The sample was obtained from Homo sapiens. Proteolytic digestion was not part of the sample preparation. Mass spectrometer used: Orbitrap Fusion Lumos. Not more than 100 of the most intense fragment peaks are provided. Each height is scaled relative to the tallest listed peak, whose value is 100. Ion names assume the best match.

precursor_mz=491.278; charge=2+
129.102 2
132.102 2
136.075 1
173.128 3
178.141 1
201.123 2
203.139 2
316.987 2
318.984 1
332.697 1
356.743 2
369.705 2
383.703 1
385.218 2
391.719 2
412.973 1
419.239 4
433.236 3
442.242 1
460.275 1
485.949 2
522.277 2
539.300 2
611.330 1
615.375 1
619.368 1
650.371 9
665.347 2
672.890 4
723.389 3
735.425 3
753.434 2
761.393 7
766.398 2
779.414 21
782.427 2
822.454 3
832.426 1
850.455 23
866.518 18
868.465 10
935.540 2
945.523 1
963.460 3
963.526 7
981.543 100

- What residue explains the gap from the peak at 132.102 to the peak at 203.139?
  The residue matching the gap of 71.037 is alanine (A), residue mass 71.037.

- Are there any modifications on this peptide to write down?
  No reportable modification.

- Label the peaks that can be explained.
  y1+ at 132.10, a2+ at 201.12, y2+ at 203.14, b3+ at 385.22, y4+ at 460.28, b4+ at 522.28, b5+ at 650.37, y6-H2O+ at 735.43, y6+ at 753.43, b6+ at 779.41, a7+ at 822.45, b7+ at 850.46, y7+ at 866.52, precursor+ at 981.54

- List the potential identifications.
    DLRHKEAL: 99%

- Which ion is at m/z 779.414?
  That peak, m/z 779.414, is b6+: the first 6 residues (DLRHKE), charge 1+.

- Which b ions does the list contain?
  b3, b4, b5, b6 and b7.